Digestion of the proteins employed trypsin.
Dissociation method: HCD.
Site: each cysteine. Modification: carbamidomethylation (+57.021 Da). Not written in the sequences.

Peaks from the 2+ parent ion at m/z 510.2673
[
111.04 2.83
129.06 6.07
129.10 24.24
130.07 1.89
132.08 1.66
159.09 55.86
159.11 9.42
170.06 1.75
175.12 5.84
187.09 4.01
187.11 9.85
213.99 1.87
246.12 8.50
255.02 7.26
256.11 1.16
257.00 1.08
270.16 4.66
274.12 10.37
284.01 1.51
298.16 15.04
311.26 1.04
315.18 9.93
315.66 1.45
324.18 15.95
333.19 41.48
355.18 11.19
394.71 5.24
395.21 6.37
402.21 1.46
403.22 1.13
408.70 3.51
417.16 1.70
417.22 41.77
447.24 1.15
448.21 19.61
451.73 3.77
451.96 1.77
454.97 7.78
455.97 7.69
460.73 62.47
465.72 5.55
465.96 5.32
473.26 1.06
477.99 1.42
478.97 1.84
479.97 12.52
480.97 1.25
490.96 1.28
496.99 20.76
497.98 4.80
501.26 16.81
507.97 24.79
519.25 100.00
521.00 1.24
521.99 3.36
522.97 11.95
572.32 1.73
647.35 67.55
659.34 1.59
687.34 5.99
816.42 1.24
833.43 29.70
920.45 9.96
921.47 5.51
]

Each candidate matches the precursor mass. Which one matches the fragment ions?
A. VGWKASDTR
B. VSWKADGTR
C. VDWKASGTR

B fits best. For the b and y ions, the match counts are 3 for A, 13 for B and 6 for C.

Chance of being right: 99%
Fragment ions: immonium W 159.09 | a2 159.11 | y1 175.12 | b2 187.11 | internal SW-CO 246.12 | internal SW-H2O 256.11 | internal SW 274.12 | internal WK 315.18 | y6-NH3++ 315.66 | y6++ 324.18 | y3 333.19 | b3-H2O 355.18 | internal SWK 402.21 | y7-NH3++ 408.70 | y7++ 417.22 | y4 448.21 | y8-H2O++ 451.73 | y8++ 460.73 | precursor-H2O++ 501.26 | y5 519.25 | b5 572.32 | y6 647.35 | b6 687.34 | y7 833.43 | y8 920.45